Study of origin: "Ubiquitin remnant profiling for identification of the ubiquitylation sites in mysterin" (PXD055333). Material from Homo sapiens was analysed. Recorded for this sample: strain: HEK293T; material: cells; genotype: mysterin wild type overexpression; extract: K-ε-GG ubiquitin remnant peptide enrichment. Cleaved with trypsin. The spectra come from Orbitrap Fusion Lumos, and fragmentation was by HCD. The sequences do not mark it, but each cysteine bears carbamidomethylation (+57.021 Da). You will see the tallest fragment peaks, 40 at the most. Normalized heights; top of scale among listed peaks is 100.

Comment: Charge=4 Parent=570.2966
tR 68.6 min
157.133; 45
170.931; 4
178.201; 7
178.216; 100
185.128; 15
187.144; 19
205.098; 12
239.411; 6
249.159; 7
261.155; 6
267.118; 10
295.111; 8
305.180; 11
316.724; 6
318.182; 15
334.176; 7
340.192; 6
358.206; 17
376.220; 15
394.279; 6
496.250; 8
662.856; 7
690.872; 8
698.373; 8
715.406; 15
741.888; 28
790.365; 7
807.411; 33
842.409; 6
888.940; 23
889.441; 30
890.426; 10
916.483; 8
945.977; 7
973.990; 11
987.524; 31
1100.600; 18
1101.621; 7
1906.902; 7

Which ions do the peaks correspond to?
305.180  y3 +SAK
376.220  y4 +A
715.406  y6 +PK(gg)
358.206  y6++
916.483  y8 +SN
987.524  y9 +A
1100.600  y10 +I
662.856  y12++ +SH
698.373  y13++ +A
741.888  y14++ +S
807.411  y15++ +M
888.940  y16++ +Y
973.990  y18++ +GL
185.128  b2 +AL
157.133  a2
205.098  internal-FG
267.118  internal-YM-CO
295.111  internal-YM
318.182  internal-LFG
334.176  internal-GLY
889.441  y16++ iso1

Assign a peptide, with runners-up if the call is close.
ALFGLYMSASHIASNPK(gg)ASAK (0.99)

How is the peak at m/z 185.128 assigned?
The ion b2 accounts for m/z 185.128: the first 2 residues (AL), charge 1+.

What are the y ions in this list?
y3, y4, y6, y8, y9, y10, y12, y13, y14, y15, y16 and y18.

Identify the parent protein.
ER membrane protein complex subunit 2 (EMC2, Q15006), residues 228 to 248.